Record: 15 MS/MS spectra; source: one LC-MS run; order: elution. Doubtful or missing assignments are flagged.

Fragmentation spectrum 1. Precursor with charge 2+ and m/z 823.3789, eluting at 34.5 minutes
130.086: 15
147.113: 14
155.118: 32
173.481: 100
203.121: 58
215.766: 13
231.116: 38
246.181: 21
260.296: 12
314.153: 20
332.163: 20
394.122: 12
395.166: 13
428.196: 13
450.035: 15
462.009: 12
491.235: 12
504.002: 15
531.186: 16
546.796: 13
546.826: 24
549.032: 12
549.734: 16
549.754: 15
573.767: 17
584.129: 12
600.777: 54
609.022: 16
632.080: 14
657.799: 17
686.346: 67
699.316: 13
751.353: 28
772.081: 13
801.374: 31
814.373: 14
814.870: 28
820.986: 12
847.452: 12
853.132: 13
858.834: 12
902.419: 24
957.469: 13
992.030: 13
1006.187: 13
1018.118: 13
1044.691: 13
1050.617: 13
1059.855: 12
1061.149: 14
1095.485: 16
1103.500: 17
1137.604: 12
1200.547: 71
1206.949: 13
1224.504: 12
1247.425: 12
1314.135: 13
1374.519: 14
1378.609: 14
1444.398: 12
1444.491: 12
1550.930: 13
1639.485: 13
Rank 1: VMTNPSNTN(deam)GPNGDVK
Posterior probability: 0.98
Modified residues: deamidation on N9 | Precursor error: +1.2 ppm | Protein match: Superoxide dismutase [Mn], mitochondrial (SODA, Q42684) | Residues: 90-105 | Stretches of unproven order: V1-M2, S6-N7, G10-D14
Assignments: 130.09: y1-17 | 147.11: y1 | 203.12: a2 | 231.12: b2 | 246.18: y2 | 314.15: b3-18 | 332.16: b3 | 428.20: b4-18 | 600.78: y12^2 | 657.80: y13^2 | 686.35: y7 | 699.32: y14-18^2 | 801.37: y8 | 814.37: prec-18^2 | 814.87: prec-17^2 | 902.42: y9 | 1103.50: y11 | 1200.55: y12

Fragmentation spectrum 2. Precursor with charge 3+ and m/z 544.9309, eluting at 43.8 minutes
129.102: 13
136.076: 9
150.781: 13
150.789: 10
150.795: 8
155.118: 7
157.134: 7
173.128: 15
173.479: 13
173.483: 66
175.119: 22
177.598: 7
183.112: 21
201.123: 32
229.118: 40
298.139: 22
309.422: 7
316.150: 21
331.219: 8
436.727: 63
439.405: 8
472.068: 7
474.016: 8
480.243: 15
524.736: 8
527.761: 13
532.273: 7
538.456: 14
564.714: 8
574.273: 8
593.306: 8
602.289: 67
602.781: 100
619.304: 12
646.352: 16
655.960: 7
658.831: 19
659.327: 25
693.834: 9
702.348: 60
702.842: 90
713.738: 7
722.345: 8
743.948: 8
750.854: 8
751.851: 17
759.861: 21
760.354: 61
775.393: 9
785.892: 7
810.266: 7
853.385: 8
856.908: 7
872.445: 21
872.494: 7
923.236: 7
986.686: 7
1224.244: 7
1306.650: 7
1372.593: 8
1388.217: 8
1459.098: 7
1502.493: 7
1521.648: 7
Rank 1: LDSIGVENTEEN(deam)RR
Posterior probability: 0.50
Lower-ranked matches: LDSIGVEN(deam)TEENRR - 0.45
The site of the modification is ambiguous.
Protein match: Fructose-bisphosphate aldolase 1, chloroplastic (ALDCHL, Q42690) | Residues: 62-75
Assignments for the first candidate: 175.12: y1 | 201.12: a2 | 229.12: b2 | 298.14: b3-18 | 316.15: b3 | 331.22: y2 | 524.74: y8^2 | 574.27: y9^2 | 602.78: y10^2 | 659.33: y11^2 | 693.83: y12-18^2 | 702.84: y12^2 | 760.35: y13^2

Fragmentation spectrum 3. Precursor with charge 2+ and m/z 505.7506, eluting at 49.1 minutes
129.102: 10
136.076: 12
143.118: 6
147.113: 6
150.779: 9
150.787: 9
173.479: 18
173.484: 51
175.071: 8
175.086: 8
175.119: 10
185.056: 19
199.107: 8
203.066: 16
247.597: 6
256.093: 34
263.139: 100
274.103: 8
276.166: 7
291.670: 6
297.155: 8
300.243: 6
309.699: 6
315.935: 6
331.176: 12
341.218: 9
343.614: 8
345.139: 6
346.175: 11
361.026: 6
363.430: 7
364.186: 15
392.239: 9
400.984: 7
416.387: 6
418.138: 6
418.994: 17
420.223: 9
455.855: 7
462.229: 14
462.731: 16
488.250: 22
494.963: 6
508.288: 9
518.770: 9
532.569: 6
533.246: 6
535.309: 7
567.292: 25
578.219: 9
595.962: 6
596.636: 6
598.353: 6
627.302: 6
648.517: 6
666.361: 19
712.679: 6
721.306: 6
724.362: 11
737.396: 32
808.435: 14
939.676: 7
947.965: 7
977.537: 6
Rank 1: DSAAVFAW(ox)K
Posterior probability: 0.75
Lower-ranked matches: other - 0.25
Assignments: 129.10: y1-18 | 147.11: y1 | 175.07: a2 | 185.06: b2-18 | 203.07: b2 | 256.09: b3-18 | 274.10: b3 | 331.18: y2-18 | 345.14: b4 | 420.22: y3 | 567.29: y4 | 666.36: y5 | 737.40: y6 | 808.44: y7

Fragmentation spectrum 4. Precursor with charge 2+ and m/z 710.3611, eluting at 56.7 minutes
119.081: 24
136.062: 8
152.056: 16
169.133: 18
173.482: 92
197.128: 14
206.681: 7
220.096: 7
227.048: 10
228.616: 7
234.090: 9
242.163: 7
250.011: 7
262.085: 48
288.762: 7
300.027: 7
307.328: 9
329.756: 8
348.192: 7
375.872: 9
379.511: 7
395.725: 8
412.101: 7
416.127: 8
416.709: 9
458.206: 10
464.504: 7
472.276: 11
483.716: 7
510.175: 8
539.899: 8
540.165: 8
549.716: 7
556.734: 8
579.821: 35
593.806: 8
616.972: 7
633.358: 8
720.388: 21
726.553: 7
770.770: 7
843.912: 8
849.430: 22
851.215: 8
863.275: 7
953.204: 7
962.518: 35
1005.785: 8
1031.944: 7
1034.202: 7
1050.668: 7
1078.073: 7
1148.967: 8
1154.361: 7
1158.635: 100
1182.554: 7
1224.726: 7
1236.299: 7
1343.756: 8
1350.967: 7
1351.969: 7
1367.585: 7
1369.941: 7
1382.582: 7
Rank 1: TC(cam)PVLESGTTNLK
Posterior probability: 0.90
Modified residues: carbamidomethylation on C2 | Precursor error: +0.1 ppm | Stretches of unproven order: T1-C2, P3-V4, G8-K13
Assignments: 234.09: a2 | 262.09: b2 | 416.71: y8-17^2 | 458.21: b4 | 579.82: y11^2 | 633.36: y6 | 720.39: y7 | 849.43: y8 | 962.52: y9 | 1158.64: y11

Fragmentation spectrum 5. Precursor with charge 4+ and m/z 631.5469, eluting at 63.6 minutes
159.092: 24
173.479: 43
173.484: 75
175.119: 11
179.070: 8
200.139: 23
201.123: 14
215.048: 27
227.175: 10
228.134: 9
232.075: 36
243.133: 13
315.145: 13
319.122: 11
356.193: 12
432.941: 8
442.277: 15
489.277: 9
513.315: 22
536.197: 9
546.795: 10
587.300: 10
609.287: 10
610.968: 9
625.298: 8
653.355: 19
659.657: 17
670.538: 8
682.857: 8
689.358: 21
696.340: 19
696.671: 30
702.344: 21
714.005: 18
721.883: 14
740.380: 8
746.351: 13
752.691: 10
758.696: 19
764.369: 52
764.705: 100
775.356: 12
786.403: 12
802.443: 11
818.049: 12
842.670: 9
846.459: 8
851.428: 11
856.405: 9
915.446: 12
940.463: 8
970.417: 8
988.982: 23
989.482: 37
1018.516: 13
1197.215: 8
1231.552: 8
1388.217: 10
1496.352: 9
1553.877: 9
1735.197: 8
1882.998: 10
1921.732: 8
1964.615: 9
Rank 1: AC(cam)WQFEEEHGRPPAGAADAPAVR picked at isotope +1
Posterior probability: 0.99
Modified residues: carbamidomethylation on C2 | Protein match: THIF-type NAD/FAD binding fold domain-containing protein (CHLRE_09g408550v5, A0A2K3DFH6) | Residues: 249-271 | Stretches of unproven order: A1-C2, G10-R11, P12-D18, P20-V22
Assignments: 159.09: immonium W | 175.12: y1 | 232.08: b2 | 442.28: y4 | 513.32: y5 | 546.80: y12^2 | 653.36: y14^2 | 659.66: y19^3 | 702.34: y20^3 | 721.88: y15^2 | 764.37: y21^3 | 764.71: y21^3 isotope | 786.40: y16^2 | 915.45: y18^2 | 988.98: y19^2 | 989.48: y19^2 isotope

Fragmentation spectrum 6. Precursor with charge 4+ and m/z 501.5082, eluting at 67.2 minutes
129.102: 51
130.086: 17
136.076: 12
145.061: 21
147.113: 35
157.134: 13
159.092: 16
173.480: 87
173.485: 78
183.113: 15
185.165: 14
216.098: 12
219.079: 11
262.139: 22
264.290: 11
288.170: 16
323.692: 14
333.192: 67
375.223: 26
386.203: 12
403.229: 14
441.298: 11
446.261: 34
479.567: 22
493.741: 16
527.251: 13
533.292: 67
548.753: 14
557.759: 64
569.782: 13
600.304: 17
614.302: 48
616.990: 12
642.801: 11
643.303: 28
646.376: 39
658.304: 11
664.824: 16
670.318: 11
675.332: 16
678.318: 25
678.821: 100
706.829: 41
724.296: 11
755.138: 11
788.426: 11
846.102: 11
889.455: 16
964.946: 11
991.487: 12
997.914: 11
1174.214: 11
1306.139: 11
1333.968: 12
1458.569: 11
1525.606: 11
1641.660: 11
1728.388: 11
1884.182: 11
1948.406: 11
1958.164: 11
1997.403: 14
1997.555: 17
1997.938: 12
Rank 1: KAADQAERDELELSALDK picked at isotope +1
Posterior probability: 0.99
Modified residues: none | Protein match: Obg-like ATPase 1 (CHLRE_13g562150v5, A0A2K3CYZ7) | Residues: 186-203 | Stretches of unproven order: K1-D4, Q5-E10
Assignments: 129.10: y1-18 | 130.09: y1-17 | 147.11: y1 | 183.11: b2-17 | 262.14: y2 | 323.69: y6^2 | 375.22: y3 | 386.20: b4 | 446.26: y4 | 533.29: y5 | 548.75: b10-18^2 | 557.76: b10^2 | 614.30: b11^2 | 646.38: y6 | 678.82: b12^2

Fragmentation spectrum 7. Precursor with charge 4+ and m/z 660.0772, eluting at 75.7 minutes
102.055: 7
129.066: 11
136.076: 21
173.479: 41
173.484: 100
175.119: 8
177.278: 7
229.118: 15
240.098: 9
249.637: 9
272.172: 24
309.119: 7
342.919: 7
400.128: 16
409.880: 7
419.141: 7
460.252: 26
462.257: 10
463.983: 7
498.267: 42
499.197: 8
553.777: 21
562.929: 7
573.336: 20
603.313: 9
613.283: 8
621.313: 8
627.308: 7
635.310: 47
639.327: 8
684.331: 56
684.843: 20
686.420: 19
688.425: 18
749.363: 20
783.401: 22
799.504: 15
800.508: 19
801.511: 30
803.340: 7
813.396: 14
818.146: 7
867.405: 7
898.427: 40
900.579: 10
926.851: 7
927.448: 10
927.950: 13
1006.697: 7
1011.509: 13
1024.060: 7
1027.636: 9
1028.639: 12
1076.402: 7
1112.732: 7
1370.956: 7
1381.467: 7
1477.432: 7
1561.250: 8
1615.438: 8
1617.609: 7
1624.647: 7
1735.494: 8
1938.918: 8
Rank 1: VEKHPEADSLYVEQIDVGEPEPR picked at isotope +1
Posterior probability: 0.99
Modified residues: none | Protein match: tRNA-binding domain-containing protein (CHLRE_01g046652v5, A0A2K3E7P6) | Residues: 98-120 | Stretches of unproven order: V1-E2, K3-L10, P20-E21
Assignments: 102.06: immonium E | 136.08: immonium Y | 175.12: y1 | 229.12: b2 | 249.64: y4^2 | 272.17: y2 | 498.27: y4 | 553.78: b10^2 | 613.28: int(PEADSL) | 627.31: y5 | 635.31: b11^2 | 684.33: y6 | 684.84: b12^2 | 749.36: b13^2 | 783.40: y7 | 813.40: b14^2 | 898.43: y8 | 927.45: b16^2 | 927.95: b16^2 isotope | 1011.51: y9

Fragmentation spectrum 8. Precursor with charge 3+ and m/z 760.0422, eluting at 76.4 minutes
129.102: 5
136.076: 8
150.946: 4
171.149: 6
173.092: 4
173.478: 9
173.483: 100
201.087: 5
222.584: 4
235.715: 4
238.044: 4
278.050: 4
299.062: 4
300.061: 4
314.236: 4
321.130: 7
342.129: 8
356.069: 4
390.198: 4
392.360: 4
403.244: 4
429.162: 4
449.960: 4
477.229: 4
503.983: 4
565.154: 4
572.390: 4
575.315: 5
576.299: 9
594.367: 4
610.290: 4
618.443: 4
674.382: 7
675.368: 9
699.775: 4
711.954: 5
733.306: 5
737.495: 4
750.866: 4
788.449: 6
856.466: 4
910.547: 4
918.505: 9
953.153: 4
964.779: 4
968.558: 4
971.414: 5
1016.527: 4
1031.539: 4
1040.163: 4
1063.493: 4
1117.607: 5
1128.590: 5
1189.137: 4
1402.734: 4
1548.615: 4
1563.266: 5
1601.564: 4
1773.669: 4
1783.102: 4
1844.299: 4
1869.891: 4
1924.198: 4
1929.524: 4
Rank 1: LKEDNGLEYSPDEIVVSN(deam)GAK
Posterior probability: 0.40
Lower-ranked matches: LKEDN(deam)GLEYSPDEIVVSNGAK - 0.30; other - 0.30
The site of the modification is ambiguous.
Assignments for the first candidate: 129.10: y1-18 | 136.08: immonium Y | 390.20: y4 | 477.23: y5 | 576.30: y6 | 675.37: y7 | 788.45: y8

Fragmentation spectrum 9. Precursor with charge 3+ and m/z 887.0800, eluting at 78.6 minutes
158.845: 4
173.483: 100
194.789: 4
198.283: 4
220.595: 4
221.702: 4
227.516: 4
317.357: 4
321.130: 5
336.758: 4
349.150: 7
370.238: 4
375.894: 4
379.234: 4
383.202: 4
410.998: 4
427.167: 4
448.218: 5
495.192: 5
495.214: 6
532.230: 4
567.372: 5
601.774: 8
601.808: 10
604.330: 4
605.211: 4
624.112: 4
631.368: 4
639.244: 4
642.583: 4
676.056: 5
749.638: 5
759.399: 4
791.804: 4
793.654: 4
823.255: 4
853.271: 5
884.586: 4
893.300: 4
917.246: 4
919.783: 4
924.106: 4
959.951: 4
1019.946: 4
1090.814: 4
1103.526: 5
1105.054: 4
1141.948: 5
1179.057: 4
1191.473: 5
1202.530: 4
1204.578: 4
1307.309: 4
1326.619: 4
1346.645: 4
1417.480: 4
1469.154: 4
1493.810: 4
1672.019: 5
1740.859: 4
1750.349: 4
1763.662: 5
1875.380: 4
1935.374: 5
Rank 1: GYQVITLTDC(cam)C(cam)AATSQEQQDAAVK picked at isotope +2
Posterior probability: 0.85
Lower-ranked matches: other - 0.15
Modified residues: carbamidomethylation on C10 and carbamidomethylation on C11 | Protein match: Isochorismatase-like domain-containing protein (CHLRE_17g706800v5, A8IRB7) | Residues: 159-182 | Stretches of unproven order: G1-Q3, I5-C11, S15-E17, Q18-K24
Assignments: 349.15: b3 | 448.22: b4 | 759.40: y7 | 1103.53: y10 | 1204.58: y11 | 1346.65: y13

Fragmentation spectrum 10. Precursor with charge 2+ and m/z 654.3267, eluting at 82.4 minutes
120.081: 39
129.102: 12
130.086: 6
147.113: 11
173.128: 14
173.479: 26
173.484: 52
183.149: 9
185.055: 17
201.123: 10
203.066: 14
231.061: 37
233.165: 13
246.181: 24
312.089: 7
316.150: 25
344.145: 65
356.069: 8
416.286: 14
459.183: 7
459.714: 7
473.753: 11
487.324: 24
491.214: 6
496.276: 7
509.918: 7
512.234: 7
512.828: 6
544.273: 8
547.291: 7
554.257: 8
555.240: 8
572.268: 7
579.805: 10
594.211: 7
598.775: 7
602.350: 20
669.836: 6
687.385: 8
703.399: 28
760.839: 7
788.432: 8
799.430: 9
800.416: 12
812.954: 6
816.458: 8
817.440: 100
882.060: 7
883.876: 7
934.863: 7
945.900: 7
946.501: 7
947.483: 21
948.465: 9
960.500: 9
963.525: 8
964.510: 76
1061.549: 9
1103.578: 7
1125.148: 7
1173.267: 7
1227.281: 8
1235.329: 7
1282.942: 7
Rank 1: DDLFNTN(deam)AGIVK
Posterior probability: 0.99
Modified residues: deamidation on N7 | Precursor error: -1.3 ppm | Protein match: malate dehydrogenase (MDH2, P93106) | Residues: 123-134 | Stretches of unproven order: G9-I10
Assignments: 120.08: immonium F | 129.10: y1-18 | 130.09: y1-17 | 147.11: y1 | 203.07: a2 | 231.06: b2 | 246.18: y2 | 316.15: a3 | 344.15: b3 | 416.29: y4 | 473.75: y9-18^2 | 487.32: y5 | 491.21: b4 | 602.35: y6 | 703.40: y7 | 799.43: y8-18 | 800.42: y8-17 | 817.44: y8 | 946.50: y9-18 | 947.48: y9-17 | 964.51: y9

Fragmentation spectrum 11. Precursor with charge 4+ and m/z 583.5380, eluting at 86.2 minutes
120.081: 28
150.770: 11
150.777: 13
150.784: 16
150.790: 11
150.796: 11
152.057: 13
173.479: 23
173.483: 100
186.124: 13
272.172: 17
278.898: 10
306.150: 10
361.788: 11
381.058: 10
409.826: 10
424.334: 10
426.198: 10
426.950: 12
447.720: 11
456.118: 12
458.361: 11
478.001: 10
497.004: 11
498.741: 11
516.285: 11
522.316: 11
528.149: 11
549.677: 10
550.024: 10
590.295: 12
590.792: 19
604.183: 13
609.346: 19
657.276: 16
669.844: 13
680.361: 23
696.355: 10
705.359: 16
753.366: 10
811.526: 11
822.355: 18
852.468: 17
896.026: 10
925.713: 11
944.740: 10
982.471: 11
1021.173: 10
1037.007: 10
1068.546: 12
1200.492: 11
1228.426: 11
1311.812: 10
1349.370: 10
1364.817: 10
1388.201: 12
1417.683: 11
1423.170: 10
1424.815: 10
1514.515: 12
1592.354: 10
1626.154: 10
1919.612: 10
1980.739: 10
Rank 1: YHSWTFVNVQDTGSVSHLPR picked at isotope +1
Posterior probability: 0.90
Modified residues: none | Protein match: Uncharacterized protein (CHLRE_09g387949v5, A8J135) | Residues: 304-323 | Stretches of unproven order: Y1-F6, N8-Q10, D11-T12, G13-V15, H17-L18, P19-R20
Assignments: 120.08: immonium F | 272.17: y2 | 522.32: y4 | 590.30: y11-17^2 | 590.79: y11-17^2 isotope | 609.35: y5 | 657.28: b5-18 | 696.36: y13-18^2 | 705.36: y13^2 | 822.36: b6 | 852.47: y8 | 1068.55: y10

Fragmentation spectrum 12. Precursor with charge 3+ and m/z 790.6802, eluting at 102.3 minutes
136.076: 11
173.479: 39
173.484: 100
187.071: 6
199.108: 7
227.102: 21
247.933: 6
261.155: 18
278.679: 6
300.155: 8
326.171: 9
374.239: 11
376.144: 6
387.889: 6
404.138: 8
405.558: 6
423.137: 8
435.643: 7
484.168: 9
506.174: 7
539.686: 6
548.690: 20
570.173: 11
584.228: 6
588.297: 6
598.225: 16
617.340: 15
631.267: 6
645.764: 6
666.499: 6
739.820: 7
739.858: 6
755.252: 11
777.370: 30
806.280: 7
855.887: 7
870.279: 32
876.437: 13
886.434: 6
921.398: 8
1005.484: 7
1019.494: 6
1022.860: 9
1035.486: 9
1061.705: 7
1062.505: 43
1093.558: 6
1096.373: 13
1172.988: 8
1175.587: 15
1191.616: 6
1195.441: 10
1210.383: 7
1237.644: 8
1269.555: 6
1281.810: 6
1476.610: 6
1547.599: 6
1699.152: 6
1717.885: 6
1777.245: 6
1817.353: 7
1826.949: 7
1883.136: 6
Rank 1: M(diox)GMAM(ox)GQDPEVLGEVC(cam)GWINK
Posterior probability: 0.55
Lower-ranked matches: MGM(diox)AM(ox)GQDPEVLGEVC(cam)GWINK - 0.30; other - 0.15
The site of the modification is ambiguous.
Protein match: dihydropyrimidine dehydrogenase (NADP(+)) (CHLRE_13g578750v5, A0A2K3D064) | Residues: 204-224
Assignments for the first candidate: 261.16: y2 | 300.16: int(LGE) | 326.17: int(PEV) | 374.24: y3 | 404.14: int(C(cam)GW) | 423.14: b4 | 506.17: b5-64 | 570.17: b5 | 588.30: y10^2 | 617.34: y5 | 755.25: b7 | 777.37: y6 | 806.28: b8-64 | 870.28: b8 | 876.44: y7 | 1005.48: y8 | 1062.51: y9 | 1096.37: b10 | 1175.59: y10 | 1195.44: b11

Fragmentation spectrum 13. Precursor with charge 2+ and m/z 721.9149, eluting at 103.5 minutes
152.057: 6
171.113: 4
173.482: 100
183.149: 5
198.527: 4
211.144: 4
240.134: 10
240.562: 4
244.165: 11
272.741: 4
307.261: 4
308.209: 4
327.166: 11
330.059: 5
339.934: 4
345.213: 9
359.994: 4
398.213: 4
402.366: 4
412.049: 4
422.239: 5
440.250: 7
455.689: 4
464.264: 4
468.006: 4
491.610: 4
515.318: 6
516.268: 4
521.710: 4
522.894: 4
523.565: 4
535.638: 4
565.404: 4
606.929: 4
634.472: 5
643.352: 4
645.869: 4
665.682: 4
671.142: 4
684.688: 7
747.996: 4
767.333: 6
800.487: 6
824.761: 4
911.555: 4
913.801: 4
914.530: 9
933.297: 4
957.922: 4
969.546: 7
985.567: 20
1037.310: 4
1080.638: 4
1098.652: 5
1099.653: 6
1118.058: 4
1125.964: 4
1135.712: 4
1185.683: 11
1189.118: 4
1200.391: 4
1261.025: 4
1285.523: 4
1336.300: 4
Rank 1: GTVSIANTLAGLTPK
Posterior probability: 0.99
Modified residues: none | Precursor error: +0.8 ppm | Protein match: Phosphoglycerate kinase (CHLRE_11g467770v5, A8JC04) | Residues: 396-410 | Stretches of unproven order: G1-V3, T8-A10, G11-L12, P14-K15
Assignments: 240.13: b3-18 | 244.17: y2 | 327.17: b4-18 | 345.21: y3 | 440.25: b5-18 | 515.32: y5 | 800.49: y8 | 914.53: y9 | 985.57: y10 | 1080.64: y11-18 | 1098.65: y11 | 1099.65: y11 isotope | 1185.68: y12

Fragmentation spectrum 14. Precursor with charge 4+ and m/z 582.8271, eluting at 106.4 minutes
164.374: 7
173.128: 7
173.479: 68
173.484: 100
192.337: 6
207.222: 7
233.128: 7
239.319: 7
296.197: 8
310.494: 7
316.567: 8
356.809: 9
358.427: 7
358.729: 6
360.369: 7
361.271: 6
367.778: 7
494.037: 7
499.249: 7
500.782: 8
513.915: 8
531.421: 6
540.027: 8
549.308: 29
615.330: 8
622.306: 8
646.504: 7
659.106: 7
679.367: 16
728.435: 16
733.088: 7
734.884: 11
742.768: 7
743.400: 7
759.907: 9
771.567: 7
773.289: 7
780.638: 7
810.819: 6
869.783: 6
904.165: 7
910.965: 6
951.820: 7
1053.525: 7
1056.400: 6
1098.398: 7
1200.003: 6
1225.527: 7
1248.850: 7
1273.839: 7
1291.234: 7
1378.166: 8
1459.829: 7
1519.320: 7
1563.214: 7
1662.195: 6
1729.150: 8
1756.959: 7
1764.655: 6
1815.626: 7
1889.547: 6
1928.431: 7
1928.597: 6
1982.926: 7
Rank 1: LKEIPFLEPYPSHANFILAK picked at isotope +1
Posterior probability: 0.80
Lower-ranked matches: other - 0.20
Assignments: 296.20: y5^2 | 500.78: y9^2 | 549.31: y10^2 | 615.33: y16^3 | 679.37: y12^2 | 728.44: b6 | 734.88: y13-18^2

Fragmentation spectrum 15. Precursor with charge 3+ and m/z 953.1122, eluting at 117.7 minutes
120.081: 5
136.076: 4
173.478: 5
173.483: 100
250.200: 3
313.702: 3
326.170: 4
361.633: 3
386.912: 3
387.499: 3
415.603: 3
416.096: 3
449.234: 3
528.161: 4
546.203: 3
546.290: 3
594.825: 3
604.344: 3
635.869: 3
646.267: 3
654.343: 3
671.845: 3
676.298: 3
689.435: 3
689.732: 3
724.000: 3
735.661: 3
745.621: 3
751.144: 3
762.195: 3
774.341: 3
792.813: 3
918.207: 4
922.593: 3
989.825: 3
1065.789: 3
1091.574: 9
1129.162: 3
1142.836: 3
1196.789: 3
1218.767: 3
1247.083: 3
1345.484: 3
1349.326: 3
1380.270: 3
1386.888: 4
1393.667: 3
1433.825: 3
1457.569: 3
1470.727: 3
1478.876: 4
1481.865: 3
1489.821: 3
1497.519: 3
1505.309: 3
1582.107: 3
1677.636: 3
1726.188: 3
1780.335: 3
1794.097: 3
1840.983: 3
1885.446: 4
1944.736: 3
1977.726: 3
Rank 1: SGSMEFVTSAADAEAFYPVEVAFTSNK picked at isotope +2
Posterior probability: 0.55
Lower-ranked matches: other - 0.45
Assignments: 120.08: immonium F | 136.08: immonium Y | 449.23: y4 | 546.29: y10^2 | 1091.57: y10 | 1247.08: y23^2

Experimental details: Source species: Chlamydomonas reinhardtii. Soluble mating secretome separated by SDS-PAGE, gel slices in-gel digested with trypsin; nanoUPLC C18 reversed-phase, 3-35% acetonitrile gradient, Orbitrap Fusion DDA; Mascot search. Recorded for this sample: material: soluble secretome of mating gametes; extract: SDS-PAGE gel slice, tryptic digest. Protein cleavage by trypsin. Instrument used: Orbitrap Fusion. Fragmentation used: HCD.